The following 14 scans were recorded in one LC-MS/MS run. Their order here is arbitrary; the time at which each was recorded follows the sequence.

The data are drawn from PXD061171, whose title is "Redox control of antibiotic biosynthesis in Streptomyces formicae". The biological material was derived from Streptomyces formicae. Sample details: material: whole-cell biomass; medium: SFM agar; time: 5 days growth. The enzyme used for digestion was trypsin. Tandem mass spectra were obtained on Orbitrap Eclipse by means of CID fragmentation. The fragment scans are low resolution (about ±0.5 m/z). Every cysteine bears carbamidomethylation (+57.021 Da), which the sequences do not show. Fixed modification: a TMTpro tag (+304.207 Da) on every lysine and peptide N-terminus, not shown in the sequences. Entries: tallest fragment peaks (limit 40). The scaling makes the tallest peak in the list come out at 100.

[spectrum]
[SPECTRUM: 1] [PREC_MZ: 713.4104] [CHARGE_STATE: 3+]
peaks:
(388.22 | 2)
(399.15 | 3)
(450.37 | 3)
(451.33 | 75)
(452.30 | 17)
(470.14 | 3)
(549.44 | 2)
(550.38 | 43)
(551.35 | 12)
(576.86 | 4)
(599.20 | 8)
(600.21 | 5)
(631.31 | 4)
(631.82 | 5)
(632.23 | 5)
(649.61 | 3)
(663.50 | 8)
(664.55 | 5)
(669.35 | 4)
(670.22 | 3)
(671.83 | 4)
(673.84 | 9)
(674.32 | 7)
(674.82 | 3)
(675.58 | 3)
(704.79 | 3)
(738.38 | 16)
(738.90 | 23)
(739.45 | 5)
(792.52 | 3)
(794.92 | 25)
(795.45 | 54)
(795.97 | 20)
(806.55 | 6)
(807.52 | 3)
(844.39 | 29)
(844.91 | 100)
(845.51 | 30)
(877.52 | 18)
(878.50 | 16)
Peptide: VTAVMAPWDAELVK, 99%
Fragment assignments: [(451.33, "y1"), (452.30, "y1 13C"), (550.38, "y2"), (551.35, "y2 13C"), (631.31, "y8++"), (663.50, "y3"), (673.84, "b10++"), (675.58, "b4"), (738.38, "b11++"), (792.52, "y4"), (794.92, "b12++"), (806.55, "b5"), (807.52, "b5 13C"), (844.91, "b13++"), (845.51, "y5-H2O"), (877.52, "b6")]
Retention time: 96.1 min

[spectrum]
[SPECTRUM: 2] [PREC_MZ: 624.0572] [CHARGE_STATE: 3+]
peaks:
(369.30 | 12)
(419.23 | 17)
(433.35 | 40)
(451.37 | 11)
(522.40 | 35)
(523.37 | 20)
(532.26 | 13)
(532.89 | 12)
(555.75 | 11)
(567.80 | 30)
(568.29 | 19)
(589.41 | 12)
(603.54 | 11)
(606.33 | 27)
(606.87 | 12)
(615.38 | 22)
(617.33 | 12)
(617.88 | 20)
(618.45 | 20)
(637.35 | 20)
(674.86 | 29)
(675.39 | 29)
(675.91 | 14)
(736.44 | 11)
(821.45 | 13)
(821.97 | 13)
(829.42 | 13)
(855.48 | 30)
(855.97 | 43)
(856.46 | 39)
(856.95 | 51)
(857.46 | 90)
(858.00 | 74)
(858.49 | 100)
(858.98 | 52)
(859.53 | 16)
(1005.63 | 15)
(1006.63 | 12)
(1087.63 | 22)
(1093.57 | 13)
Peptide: KQPTAVDAK, 99%
Fragment assignments: [(433.35, "y1-H2O or b2++"), (451.37, "y1"), (522.40, "y2"), (532.26, "b4++"), (568.29, "b5++"), (617.88, "b6++"), (618.45, "precursor-H2O+++"), (637.35, "y3"), (674.86, "b7++"), (736.44, "y4"), (1005.63, "y7"), (1006.63, "y7 13C")]
Retention time: 47.7 min

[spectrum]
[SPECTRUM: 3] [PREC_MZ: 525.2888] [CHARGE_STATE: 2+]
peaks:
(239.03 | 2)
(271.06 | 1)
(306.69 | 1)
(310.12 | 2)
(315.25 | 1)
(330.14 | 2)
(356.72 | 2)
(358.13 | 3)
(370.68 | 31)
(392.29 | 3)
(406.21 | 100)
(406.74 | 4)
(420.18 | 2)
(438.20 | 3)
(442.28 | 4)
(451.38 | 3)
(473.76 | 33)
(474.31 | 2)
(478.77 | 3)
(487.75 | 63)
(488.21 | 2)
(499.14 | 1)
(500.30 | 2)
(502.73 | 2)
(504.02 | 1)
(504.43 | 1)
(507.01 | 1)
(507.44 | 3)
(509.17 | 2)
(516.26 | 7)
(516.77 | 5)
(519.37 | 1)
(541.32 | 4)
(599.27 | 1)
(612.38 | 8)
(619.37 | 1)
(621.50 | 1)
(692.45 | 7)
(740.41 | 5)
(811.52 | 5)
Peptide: HVAQAYG, 99%
Fragment assignments: [(239.03, "y2"), (310.12, "y3"), (370.68, "b4++"), (406.21, "b5++"), (438.20, "y4"), (442.28, "b1"), (487.75, "b6++"), (509.17, "y5"), (516.26, "precursor-H2O++"), (541.32, "b2"), (612.38, "b3"), (740.41, "b4"), (811.52, "b5")]
Retention time: 39.1 min

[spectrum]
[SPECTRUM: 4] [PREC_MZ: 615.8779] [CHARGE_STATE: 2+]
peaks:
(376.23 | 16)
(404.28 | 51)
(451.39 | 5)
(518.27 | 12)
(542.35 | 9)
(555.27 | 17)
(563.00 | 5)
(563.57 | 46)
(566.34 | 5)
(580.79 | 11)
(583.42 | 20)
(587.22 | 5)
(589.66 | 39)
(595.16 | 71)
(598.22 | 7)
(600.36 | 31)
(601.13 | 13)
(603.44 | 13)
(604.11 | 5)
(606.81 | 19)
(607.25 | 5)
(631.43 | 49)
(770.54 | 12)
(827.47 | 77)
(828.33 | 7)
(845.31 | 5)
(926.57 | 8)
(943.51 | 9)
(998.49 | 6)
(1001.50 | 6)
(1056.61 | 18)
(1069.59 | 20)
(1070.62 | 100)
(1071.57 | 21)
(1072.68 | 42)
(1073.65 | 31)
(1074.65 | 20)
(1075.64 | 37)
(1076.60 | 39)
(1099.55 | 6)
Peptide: VGGIPSQLR, 99%
Fragment assignments: [(376.23, "a1"), (404.28, "b1"), (518.27, "b3"), (583.42, "y5-NH3"), (600.36, "y5"), (603.44, "a4"), (606.81, "precursor-H2O++"), (631.43, "b4"), (770.54, "y7"), (827.47, "y8"), (828.33, "y8 13C"), (926.57, "b7-NH3"), (943.51, "b7"), (1056.61, "b8")]
Retention time: 61.9 min

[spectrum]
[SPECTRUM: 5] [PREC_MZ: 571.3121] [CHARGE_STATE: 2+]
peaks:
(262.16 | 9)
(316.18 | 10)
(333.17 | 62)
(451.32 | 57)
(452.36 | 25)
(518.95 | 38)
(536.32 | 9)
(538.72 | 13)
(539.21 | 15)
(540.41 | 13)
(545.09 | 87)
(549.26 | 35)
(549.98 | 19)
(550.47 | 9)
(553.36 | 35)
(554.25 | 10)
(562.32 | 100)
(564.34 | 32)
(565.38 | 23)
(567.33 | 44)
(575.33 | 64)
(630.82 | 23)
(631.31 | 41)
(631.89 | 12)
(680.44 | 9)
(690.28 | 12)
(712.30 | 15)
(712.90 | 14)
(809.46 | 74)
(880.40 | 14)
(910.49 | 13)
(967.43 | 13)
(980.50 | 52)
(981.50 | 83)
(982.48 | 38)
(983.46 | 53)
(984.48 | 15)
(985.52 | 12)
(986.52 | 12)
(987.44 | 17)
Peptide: FDLETGR, 99%
Fragment assignments: [(316.18, "y3-NH3"), (333.17, "y3"), (539.21, "a2"), (549.26, "b2-H2O"), (562.32, "precursor-H2O++"), (567.33, "b2"), (575.33, "y5"), (680.44, "b3"), (690.28, "y6"), (809.46, "b4"), (910.49, "b5"), (967.43, "b6")]
Retention time: 62.5 min

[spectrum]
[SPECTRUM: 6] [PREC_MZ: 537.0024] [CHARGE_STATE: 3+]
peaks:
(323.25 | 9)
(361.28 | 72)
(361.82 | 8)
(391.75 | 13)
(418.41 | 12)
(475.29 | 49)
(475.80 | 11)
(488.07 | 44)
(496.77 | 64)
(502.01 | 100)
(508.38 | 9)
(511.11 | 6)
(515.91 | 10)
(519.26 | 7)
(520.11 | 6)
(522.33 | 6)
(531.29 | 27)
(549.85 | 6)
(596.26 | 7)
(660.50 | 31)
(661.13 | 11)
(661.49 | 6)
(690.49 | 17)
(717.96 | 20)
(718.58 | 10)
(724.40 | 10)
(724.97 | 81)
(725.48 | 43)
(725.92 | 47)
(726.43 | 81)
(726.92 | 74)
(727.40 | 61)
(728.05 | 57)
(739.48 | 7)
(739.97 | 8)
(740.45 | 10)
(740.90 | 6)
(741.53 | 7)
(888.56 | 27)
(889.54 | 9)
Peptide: IIELDKNR, 99%
Fragment assignments: [(361.28, "y3++"), (418.41, "b1"), (475.29, "y5++"), (596.26, "y7++"), (660.50, "b3"), (661.13, "b6++"), (717.96, "b7++"), (888.56, "b5"), (889.54, "b5 13C")]
Retention time: 65.5 min

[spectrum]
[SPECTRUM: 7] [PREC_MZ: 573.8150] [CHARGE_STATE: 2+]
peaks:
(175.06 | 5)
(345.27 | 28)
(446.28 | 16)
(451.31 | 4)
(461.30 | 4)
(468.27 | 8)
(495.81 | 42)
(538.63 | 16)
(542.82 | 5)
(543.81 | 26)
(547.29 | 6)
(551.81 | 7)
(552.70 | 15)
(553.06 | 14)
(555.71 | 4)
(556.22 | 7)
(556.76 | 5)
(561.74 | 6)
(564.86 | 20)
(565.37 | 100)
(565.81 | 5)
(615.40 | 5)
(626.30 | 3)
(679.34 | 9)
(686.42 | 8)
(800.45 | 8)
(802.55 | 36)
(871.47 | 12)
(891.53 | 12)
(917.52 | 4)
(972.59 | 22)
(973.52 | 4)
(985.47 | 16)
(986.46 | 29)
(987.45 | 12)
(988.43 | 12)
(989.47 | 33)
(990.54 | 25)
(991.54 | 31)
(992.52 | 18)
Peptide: YFANATR, 99%
Fragment assignments: [(175.06, "y1"), (461.30, "y4"), (468.27, "b1"), (564.86, "precursor-H2O++"), (615.40, "b2"), (679.34, "y6"), (686.42, "b3"), (800.45, "b4"), (871.47, "b5"), (972.59, "b6"), (973.52, "b6 13C")]
Retention time: 53.3 min

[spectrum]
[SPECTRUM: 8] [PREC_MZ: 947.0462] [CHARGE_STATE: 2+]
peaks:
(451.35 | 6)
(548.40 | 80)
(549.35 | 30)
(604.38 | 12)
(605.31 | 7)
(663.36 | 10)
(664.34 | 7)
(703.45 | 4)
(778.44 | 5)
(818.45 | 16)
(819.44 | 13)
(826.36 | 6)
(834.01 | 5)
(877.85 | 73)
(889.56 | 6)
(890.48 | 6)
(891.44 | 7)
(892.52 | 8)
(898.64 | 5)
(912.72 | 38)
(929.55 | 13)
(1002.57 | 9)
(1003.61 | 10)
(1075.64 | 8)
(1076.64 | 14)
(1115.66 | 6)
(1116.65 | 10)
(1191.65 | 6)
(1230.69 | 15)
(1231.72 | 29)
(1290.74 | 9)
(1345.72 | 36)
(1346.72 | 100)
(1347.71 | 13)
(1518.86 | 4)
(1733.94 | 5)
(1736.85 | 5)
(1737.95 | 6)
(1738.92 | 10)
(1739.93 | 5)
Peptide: ALDVDALLDDPK, 99%
Fragment assignments: [(451.35, "y1"), (548.40, "y2"), (549.35, "y2 13C"), (604.38, "b3"), (663.36, "y3"), (703.45, "b4"), (778.44, "y4"), (818.45, "b5"), (889.56, "b6"), (891.44, "y5"), (1002.57, "b7"), (1075.64, "y7"), (1115.66, "b8"), (1230.69, "b9"), (1345.72, "b10")]
Retention time: 90.0 min

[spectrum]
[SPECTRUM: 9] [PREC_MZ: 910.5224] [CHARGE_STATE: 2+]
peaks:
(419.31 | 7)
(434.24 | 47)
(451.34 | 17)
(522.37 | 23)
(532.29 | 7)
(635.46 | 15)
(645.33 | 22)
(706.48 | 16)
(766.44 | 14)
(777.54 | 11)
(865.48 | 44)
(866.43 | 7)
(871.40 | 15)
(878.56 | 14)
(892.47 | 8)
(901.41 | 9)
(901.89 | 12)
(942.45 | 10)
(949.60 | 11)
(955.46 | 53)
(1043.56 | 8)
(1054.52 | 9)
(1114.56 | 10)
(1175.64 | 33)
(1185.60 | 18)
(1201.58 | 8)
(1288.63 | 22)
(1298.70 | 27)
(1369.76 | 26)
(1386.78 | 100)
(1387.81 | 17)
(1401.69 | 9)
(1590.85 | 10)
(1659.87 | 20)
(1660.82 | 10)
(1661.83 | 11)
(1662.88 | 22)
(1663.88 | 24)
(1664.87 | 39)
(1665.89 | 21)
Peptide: EPNPEATAALAK, 99%
Fragment assignments: [(434.24, "b1"), (451.34, "y1"), (522.37, "y2"), (635.46, "y3"), (645.33, "b3"), (706.48, "y4"), (777.54, "y5"), (871.40, "b5"), (878.56, "y6"), (901.41, "precursor-H2O++"), (942.45, "b6"), (949.60, "y7"), (1043.56, "b7"), (1114.56, "b8"), (1175.64, "y9"), (1185.60, "b9"), (1298.70, "b10"), (1369.76, "b11"), (1386.78, "y11"), (1387.81, "y11 13C")]
Retention time: 61.9 min

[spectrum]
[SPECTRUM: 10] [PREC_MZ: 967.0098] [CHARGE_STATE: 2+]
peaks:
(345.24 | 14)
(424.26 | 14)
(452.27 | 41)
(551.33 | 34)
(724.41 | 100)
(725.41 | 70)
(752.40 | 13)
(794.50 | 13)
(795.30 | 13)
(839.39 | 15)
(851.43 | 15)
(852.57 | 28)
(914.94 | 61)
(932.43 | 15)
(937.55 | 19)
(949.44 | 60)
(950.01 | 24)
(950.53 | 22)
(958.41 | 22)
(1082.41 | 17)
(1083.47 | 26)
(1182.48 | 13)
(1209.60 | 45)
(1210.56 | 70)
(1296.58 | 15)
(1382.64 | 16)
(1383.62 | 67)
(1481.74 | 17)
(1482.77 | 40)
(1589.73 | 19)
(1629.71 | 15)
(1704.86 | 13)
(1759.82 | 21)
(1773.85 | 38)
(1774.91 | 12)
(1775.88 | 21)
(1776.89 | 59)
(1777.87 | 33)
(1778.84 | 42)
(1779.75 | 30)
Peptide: FVSNVDGADLHEAVR, 99%
Fragment assignments: [(345.24, "y3"), (424.26, "a1"), (452.27, "b1"), (551.33, "b2"), (724.41, "y6"), (752.40, "b4"), (839.39, "y7"), (851.43, "b5"), (949.44, "b6-NH3"), (1082.41, "y10"), (1209.60, "b9"), (1382.64, "y13"), (1481.74, "y14")]
Retention time: 63.9 min

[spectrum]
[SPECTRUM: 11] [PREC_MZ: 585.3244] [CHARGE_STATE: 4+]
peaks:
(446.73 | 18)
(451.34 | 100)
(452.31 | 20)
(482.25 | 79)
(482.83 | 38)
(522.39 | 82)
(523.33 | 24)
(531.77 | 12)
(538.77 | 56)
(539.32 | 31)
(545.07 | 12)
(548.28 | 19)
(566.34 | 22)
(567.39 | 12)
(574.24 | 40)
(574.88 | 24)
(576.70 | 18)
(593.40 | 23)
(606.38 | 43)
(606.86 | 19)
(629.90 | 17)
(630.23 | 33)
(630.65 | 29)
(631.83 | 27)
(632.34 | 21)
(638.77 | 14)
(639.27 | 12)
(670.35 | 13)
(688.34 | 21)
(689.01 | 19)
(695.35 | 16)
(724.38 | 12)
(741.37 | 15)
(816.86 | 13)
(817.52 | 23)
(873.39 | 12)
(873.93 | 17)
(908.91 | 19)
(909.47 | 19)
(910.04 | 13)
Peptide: QSDEQALAELQDLAAK, 99%
Fragment assignments: [(451.34, "y1"), (452.31, "y1 13C"), (522.39, "y2"), (523.33, "y2 13C"), (574.24, "b8++"), (593.40, "y3"), (638.77, "b9++"), (688.34, "y10++ or y4-H2O"), (695.35, "b10++"), (816.86, "b12++"), (873.39, "b13++"), (908.91, "b14++")]
Retention time: 87.9 min

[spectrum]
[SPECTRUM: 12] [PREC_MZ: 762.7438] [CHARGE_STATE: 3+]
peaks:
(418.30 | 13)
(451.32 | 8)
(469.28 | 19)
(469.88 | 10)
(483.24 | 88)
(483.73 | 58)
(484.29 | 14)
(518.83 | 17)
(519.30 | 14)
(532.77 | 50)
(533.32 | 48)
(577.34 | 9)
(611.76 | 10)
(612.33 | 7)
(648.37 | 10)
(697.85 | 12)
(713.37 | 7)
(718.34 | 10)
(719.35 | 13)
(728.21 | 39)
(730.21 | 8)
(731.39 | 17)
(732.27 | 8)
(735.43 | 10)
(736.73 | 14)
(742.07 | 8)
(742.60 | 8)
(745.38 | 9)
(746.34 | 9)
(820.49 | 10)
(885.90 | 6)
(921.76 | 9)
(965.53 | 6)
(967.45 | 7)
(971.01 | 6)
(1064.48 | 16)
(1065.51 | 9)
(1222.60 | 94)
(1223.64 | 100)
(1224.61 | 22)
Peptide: LPESPHVPSAFTGATPAFR, 99%
Fragment assignments: [(418.30, "b1"), (483.24, "b6++"), (532.77, "b7++"), (611.76, "y12++"), (713.37, "b4-H2O"), (719.35, "y7"), (730.21, "y14++"), (731.39, "b4"), (732.27, "b4 13C"), (820.49, "y8"), (965.53, "b6"), (967.45, "y9"), (1064.48, "b7"), (1065.51, "b7 13C"), (1222.60, "y12")]
Retention time: 75.9 min

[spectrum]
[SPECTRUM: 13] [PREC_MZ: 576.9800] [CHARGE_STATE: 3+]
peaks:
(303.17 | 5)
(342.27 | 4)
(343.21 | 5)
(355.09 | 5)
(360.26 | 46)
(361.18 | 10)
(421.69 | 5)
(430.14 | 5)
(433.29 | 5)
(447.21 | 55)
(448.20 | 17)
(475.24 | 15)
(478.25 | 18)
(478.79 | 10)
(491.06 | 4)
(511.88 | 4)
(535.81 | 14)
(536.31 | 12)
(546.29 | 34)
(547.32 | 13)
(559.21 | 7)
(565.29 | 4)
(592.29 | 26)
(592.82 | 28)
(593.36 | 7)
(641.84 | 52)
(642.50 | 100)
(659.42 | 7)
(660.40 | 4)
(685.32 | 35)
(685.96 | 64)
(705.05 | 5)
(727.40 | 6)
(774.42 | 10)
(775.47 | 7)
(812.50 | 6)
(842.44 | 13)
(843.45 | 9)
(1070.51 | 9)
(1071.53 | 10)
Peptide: GAFFDLDLVSGQR, 99%
Fragment assignments: [(303.17, "y2"), (342.27, "y3-H2O"), (343.21, "y3-NH3"), (360.26, "y3"), (361.18, "y3 13C"), (421.69, "b5++"), (430.14, "y4-NH3"), (433.29, "b2"), (447.21, "y4"), (448.20, "y4 13C"), (478.25, "b6++"), (535.81, "b7++"), (546.29, "y5"), (547.32, "y5 13C"), (592.29, "b8++"), (641.84, "b9++"), (659.42, "y6"), (660.40, "y6 13C"), (685.32, "b10++"), (705.05, "b11-H2O++"), (727.40, "b4"), (774.42, "y7"), (842.44, "b5"), (1070.51, "b7")]
Retention time: 92.5 min

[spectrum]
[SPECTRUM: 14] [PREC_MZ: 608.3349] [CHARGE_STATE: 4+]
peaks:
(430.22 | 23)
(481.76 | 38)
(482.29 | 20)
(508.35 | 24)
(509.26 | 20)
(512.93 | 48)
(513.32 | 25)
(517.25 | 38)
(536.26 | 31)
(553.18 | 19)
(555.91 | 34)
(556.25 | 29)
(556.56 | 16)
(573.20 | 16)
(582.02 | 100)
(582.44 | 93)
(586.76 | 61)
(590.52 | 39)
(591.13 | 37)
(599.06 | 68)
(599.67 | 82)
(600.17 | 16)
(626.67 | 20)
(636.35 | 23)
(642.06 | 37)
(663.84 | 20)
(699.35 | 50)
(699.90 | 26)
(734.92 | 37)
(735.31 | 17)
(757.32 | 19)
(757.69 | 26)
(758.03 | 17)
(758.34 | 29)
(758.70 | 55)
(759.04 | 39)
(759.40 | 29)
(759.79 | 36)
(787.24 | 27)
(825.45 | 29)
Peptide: ENGGYHAAKEEQGK, 99%
Fragment assignments: [(481.76, "b6++"), (508.35, "y2"), (517.25, "b7++"), (536.26, "y9+++"), (553.18, "b8++"), (556.25, "b10+++"), (590.52, "y10+++"), (636.35, "y3"), (699.35, "y7++"), (734.92, "y8++"), (825.45, "b5")]
Retention time: 40.6 min